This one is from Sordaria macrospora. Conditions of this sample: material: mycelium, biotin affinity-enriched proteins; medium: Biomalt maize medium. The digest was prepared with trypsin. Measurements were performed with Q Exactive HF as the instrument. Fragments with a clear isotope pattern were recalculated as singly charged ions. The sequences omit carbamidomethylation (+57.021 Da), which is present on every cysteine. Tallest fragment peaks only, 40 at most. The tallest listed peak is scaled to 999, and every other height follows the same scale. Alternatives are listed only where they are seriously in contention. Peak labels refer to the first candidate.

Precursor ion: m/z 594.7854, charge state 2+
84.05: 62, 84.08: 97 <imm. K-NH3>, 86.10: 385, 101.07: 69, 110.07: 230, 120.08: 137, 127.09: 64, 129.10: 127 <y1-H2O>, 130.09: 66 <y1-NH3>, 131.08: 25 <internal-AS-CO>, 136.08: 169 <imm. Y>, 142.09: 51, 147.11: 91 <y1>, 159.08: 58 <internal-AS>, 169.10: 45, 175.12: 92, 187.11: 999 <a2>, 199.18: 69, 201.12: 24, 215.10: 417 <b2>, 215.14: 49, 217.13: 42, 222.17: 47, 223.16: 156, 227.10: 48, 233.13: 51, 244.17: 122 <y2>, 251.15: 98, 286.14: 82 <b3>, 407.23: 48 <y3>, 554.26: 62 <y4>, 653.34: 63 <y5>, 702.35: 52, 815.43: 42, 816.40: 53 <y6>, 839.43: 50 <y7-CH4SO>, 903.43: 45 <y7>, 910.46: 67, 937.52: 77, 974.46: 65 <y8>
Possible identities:
- DVASYVM(ox)YPK (secure)
Modifications: oxidation on M7; Formula: C54H81N11O17S; Matched intensity: 57%; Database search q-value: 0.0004; From protein: Pyruvate carboxylase (SMACR_05967, A0A8S8ZUM7); Taxon: Sordaria macrospora; Measured neutral mass: 1187.556 Da; Order not fixed by the main ion series: D1-V2